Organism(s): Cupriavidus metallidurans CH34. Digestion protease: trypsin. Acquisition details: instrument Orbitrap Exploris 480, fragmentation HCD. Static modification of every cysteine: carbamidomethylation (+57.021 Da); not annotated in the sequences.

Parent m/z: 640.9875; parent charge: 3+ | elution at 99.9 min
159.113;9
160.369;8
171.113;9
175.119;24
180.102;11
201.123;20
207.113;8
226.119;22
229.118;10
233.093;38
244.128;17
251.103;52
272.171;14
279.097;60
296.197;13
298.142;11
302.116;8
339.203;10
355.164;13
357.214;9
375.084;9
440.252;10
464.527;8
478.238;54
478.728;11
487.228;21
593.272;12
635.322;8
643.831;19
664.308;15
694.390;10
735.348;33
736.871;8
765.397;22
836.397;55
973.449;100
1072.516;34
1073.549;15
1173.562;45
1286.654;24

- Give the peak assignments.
  171.11: internal LG, 175.12: y1, 201.12: internal TV, 226.12: internal GSV-H2O, 229.12: internal DL, 233.09: internal MT, 244.13: internal GSV, 251.10: a2, 279.10: b2, 357.21: internal LGSV, 478.24: y4, 487.23: y9 2+, 593.27: y5, 635.32: p-NH3 3+, 643.83: y12 2+, 664.31: y6, 735.35: y7, 736.87: y14 2+, 765.40: y15 2+, 836.40: y8, 973.45: y9, 1072.52: y10, 1173.56: y11, 1286.65: y12

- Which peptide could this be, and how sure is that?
  YDLGSVLTVHTAADAMTR
Certainty: secure

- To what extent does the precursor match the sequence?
  The computed m/z is 640.9876; the error is therefore -0.2 ppm.

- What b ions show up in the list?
  b2.

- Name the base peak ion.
  m/z 973.449 = y9; the last 9 residues (HTAADAMTR), charge 1+.